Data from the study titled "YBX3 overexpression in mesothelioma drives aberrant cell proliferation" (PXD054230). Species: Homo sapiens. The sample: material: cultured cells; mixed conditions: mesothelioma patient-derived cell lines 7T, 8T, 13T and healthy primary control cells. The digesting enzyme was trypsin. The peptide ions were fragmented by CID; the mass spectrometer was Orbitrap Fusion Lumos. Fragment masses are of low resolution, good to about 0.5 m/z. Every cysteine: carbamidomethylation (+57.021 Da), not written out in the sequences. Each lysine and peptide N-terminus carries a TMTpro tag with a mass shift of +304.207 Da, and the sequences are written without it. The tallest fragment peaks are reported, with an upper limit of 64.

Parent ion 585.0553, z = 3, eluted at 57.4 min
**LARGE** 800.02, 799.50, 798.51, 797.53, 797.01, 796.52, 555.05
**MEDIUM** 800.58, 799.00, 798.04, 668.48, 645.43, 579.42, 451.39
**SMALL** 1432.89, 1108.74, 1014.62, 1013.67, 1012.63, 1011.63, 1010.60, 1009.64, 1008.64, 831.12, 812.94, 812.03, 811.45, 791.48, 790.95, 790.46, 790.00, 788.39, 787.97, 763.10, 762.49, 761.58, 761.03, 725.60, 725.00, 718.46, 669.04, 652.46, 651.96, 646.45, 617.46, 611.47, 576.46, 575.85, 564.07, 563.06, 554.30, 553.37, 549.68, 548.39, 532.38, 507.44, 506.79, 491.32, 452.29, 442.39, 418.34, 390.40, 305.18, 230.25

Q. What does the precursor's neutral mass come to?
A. With 1.00728 as the proton mass, (m/z − 1.00728) × 3 = 1752.144 Da.

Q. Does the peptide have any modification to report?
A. The answer is no.

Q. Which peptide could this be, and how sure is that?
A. INLPQKK (prob. 99%)

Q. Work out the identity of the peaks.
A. a1 = 390.40, b1 = 418.34, y2^2 = 442.39, y1 = 451.39, y1 13C = 452.29, b2 = 532.38, y4^2 = 555.05, prec-H2O^3 = 579.42, y5^2 = 611.47, a3 = 617.46, b3 = 645.43, b3 13C = 646.45, b6^2 = 651.96, y6^2 = 668.48, y3 = 1011.63, y4 = 1108.74

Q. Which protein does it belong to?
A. Ribonucleases P/MRP protein subunit POP1 (POP1, Q99575), residues 514 to 520.

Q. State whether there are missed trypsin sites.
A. 1, after K6.

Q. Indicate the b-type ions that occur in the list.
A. b1, b2, b3 and b6.